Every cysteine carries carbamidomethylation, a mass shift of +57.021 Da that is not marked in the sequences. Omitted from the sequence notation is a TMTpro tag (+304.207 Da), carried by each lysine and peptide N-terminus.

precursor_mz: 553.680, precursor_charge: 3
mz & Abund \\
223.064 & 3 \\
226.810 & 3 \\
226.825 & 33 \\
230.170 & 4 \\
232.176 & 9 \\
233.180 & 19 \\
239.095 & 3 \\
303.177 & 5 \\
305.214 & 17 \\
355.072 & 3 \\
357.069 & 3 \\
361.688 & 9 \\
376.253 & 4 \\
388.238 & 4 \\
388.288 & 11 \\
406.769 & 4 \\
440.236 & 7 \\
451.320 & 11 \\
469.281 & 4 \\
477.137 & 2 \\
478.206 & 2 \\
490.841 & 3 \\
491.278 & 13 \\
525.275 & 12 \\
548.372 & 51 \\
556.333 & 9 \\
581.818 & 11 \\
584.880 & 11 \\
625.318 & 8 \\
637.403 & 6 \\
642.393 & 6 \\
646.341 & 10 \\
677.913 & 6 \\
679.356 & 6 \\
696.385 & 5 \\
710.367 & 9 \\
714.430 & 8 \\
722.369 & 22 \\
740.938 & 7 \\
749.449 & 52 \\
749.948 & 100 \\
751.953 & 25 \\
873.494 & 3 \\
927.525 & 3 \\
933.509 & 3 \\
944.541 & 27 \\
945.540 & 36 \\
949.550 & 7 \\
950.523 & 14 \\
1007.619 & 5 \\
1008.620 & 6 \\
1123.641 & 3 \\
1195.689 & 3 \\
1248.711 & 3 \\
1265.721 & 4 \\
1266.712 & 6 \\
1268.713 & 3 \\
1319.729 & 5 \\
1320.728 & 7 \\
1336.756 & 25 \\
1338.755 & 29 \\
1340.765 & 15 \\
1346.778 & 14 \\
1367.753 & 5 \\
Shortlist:
1. ADTSKPK (90%)
Modifications: only the fixed ones | Formula: C55[13C]21H130N12[15N]6O21 | Monoisotopic mass: 1658.0185 Da | Cleavages seen: 5 of 6 | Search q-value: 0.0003 | Measured neutral mass: 1658.018 Da | Residues whose order the peaks leave open: T3-S4
Assigned peaks: {"451.320": "y1", "548.372": "y2", "490.841": "y3 2+", "584.880": "y5 2+", "642.393": "y6 2+", "376.253": "b1", "491.278": "b2", "679.356": "b4", "556.333": "b5 2+", "305.214": "intact tag"}

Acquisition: Protein cleavage by trypsin. Run on Orbitrap Fusion Lumos.